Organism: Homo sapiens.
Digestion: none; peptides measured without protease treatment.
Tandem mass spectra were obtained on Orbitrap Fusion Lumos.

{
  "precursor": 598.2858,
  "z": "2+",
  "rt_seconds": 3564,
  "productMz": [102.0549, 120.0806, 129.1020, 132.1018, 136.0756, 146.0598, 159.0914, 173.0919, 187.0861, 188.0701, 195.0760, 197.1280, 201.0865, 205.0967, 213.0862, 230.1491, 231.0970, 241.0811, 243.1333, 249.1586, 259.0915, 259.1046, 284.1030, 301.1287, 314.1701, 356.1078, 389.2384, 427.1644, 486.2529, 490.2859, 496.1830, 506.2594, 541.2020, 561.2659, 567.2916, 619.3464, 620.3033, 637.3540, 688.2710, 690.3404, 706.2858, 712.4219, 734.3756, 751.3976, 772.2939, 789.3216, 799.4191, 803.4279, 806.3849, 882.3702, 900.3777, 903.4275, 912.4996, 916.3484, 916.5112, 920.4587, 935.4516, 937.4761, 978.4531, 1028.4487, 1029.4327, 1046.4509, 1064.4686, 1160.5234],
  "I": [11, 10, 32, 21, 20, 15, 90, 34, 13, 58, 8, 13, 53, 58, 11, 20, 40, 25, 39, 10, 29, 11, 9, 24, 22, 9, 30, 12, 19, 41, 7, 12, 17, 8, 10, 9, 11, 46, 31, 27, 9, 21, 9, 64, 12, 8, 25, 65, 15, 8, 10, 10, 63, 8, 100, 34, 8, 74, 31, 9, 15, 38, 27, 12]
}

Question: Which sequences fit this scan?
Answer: {"EEWNFTKEI": "confident"}

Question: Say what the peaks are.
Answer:
ion	m/z
y1 +I	132.1018
y3 +KE	389.2384
y4 +T	490.2859
y5 +F	637.3540
y6 +N	751.3976
y7 +W	937.4761
b2 +EE	259.0915
b5 +WNF	706.2858
b8 +TKE	1064.4686
y2-H2O	243.1333
y5-H2O	619.3464
y6-NH3	734.3756
b2-H2O	241.0811
b3-H2O	427.1644
b4-H2O	541.2020
b5-H2O	688.2710
b6-H2O	789.3216
b8-H2O	1046.4509
a1	102.0549
a2	231.0970
int TK	230.1491
int WN	301.1287
int FTKE	506.2594
immonium F	120.0806
immonium W	159.0914

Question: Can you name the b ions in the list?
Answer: b2, b5 and b8.

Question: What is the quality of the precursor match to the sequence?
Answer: The calculated m/z equals 598.2851; accordingly, the error equals +1.1 ppm.